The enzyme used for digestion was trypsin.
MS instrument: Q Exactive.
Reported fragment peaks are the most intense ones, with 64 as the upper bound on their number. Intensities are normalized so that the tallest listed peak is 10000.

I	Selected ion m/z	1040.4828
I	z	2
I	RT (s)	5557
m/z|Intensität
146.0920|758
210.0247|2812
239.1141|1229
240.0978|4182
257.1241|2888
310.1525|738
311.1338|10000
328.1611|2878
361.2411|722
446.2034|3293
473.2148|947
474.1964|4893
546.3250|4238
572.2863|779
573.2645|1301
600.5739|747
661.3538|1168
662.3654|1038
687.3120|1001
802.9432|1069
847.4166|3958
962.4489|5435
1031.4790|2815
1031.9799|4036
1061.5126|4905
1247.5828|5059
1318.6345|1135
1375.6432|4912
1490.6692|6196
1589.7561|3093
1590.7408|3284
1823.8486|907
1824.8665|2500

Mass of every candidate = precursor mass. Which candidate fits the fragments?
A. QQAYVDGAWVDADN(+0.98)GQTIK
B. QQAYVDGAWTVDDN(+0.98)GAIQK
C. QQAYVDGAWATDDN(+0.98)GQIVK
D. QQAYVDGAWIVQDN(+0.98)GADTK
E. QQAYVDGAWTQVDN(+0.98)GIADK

Answer A: QQAYVDGAWVDADN(+0.98)GQTIK.

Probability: 99%
Peaks accounted for: y3 at 361.2411; y5 at 546.3250; y6 at 661.3538; y8 at 847.4166; y9 at 962.4489; y10 at 1061.5126; y11 at 1247.5828; y12 at 1318.6345; y13 at 1375.6432; y14 at 1490.6692; y15 at 1589.7561; y17 at 1823.8486; b2 at 257.1241; b3 at 328.1611; b2-H2O at 239.1141; b2-NH3 at 240.0978; b3-H2O at 310.1525; b3-NH3 at 311.1338; b4-H2O at 473.2148; b4-NH3 at 474.1964; b5-H2O at 572.2863; b5-NH3 at 573.2645; b6-H2O at 687.3120; p-H2O++ at 1031.4790; p-NH3++ at 1031.9799